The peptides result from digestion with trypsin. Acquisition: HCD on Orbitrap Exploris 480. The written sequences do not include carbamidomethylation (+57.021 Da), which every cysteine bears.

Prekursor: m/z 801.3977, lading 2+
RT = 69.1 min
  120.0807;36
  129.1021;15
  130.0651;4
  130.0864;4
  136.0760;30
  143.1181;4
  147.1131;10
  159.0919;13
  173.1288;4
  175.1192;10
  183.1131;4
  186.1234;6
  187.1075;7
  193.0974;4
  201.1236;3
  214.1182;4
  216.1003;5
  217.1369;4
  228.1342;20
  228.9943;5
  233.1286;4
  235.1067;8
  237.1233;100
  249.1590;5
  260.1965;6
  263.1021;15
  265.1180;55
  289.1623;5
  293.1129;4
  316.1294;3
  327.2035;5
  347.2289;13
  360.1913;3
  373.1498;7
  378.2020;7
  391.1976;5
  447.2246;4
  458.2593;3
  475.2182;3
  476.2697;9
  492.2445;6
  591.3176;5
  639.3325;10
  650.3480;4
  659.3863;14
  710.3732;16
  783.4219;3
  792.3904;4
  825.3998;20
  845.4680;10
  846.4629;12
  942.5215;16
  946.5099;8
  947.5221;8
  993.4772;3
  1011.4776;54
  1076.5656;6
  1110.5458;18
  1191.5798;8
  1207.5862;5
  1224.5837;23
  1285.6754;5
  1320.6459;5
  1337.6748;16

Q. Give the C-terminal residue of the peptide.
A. Lysine, symbol K.

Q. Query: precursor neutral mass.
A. Result 1600.781 Da; calc: (m/z − 1.00728) × 2.

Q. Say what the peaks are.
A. 129.1021 (y1-H2O), 130.0864 (y1-NH3), 136.0760 (imm Y), 147.1131 (y1), 159.0919 (imm W), 173.1288 (int(SL-CO)), 183.1131 (int(SL-H2O)), 186.1234 (int(NV-CO)), 201.1236 (int(SL)), 214.1182 (int(NV)), 228.1342 (int(LN)), 235.1067 (int(AY)), 237.1233 (a2), 260.1965 (y2), 265.1180 (b2), 293.1129 (int(YE)), 327.2035 (int(LNV)), 347.2289 (y3), 360.1913 (b3-H2O), 373.1498 (int(WDA)), 378.2020 (b3), 391.1976 (int(YLN)), 458.2593 (y4-H2O), 475.2182 (b4-NH3), 476.2697 (y4), 492.2445 (b4), 591.3176 (b5), 639.3325 (y5), 710.3732 (y6), 792.3904 (parent-H2O 2+), 825.3998 (y7), 993.4772 (y8-H2O), 1011.4776 (y8), 1110.5458 (y9), 1224.5837 (y10), 1320.6459 (y11-NH3), 1337.6748 (y11)

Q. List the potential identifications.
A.
* TYLNVWDAYESLK (prob. 99%)

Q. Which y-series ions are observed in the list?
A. y1, y2, y3, y4, y5, y6, y7, y8, y9, y10 and y11.

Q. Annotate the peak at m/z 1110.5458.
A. Ion: y9. m/z: 1110.5458. Corresponds to the last 9 residues (VWDAYESLK), charge 1+.

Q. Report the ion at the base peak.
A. m/z 237.1233, ion a2, the first 2 residues (TY), charge 1+, minus CO.

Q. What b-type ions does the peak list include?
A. b2, b3, b4 and b5.